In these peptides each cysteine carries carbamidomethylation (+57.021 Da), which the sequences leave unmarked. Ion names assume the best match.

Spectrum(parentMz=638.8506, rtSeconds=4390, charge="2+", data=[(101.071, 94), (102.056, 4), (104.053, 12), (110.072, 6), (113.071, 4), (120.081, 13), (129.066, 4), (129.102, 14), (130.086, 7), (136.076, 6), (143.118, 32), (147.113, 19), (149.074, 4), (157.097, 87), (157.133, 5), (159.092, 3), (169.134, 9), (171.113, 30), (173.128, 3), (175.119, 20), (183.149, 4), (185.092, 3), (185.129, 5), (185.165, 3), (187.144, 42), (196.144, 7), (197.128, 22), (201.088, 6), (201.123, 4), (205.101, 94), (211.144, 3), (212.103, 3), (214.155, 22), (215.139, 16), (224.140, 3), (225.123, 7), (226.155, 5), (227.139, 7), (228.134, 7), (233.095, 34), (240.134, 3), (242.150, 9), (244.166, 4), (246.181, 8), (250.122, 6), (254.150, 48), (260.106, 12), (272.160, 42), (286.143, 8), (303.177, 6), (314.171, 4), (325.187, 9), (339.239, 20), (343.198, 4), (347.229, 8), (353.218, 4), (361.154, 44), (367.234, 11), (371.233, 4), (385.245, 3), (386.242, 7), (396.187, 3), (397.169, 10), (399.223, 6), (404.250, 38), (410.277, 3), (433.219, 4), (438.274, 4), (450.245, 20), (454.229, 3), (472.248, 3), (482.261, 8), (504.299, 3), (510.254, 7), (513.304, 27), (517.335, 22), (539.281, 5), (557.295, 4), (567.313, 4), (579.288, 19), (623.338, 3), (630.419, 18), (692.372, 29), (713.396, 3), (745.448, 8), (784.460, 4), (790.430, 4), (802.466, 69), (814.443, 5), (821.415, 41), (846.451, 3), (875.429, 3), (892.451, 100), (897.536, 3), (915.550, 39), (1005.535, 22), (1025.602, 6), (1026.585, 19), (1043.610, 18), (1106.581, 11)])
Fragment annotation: [(175.119, "y1 +R"), (303.177, "y2 +Q"), (450.245, "y3 +F"), (579.288, "y4 +E"), (692.372, "y5 +L"), (821.415, "y6 +E"), (892.451, "y7 +A"), (1005.535, "y8 +I"), (1106.581, "y9 +T"), (171.113, "b2 +GL"), (272.160, "b3 +T"), (385.245, "b4 +I"), (433.219, "y3-NH3"), (875.429, "y7-NH3"), (254.150, "b3-H2O"), (367.234, "b4-H2O"), (438.274, "b5-H2O"), (567.313, "b6-H2O"), (143.118, "a2"), (244.166, "a3"), (314.171, "internal-IAE"), (101.071, "imm Q"), (102.056, "imm E"), (120.081, "imm F")]
Candidate sequences:
1. GLTIAELEFQR (99%)
Calculated mass: 1275.6823 Da | Intensity explained: 37% | Backbone bonds with an ion: 9 of 10 | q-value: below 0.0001 | Source protein: Dipeptidyl-peptidase (MXAN_3774, Q1D5W7) | Location: 273-283 | Protein's organism: Myxococcus xanthus | Measured neutral mass: 1275.687 Da

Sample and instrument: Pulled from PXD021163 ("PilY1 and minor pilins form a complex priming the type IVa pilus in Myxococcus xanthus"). Derived from Myxococcus xanthus DK 1622. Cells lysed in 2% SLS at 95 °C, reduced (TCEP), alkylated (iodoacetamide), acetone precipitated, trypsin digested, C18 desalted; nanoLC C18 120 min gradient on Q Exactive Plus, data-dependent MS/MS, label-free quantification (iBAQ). Proteins were subjected to digestion with trypsin.